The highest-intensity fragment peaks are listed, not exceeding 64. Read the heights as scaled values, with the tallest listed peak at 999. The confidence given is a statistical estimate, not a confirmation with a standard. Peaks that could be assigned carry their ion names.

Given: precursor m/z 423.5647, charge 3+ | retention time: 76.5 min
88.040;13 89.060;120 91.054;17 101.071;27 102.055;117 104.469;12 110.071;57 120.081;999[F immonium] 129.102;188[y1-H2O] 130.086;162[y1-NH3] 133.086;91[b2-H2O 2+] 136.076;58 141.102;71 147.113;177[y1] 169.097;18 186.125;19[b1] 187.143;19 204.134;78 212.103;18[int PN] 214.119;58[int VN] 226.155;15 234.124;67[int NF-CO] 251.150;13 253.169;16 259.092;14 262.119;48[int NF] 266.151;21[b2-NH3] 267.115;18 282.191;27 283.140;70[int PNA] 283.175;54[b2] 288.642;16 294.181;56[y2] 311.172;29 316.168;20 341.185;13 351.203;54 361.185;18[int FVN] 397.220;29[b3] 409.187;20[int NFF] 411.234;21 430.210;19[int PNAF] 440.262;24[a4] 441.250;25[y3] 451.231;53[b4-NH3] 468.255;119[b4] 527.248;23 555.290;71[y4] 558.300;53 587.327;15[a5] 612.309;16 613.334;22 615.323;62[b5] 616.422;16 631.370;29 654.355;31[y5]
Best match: [Carbamidomethyl]-KPNAFVNFFK
Match confidence: moderate
Close rivals: K[Carbamidomethyl]PNAFVNFFK (very weak)
The doubt is over which residue is modified.

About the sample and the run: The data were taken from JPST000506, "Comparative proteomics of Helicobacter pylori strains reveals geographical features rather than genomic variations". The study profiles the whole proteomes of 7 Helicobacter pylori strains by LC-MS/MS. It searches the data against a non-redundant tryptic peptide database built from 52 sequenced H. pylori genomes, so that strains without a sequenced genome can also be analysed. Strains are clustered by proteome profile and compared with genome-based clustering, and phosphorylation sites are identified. Experimental condition: organism: Helicobacter pylori. Peptides were generated by digestion with trypsin.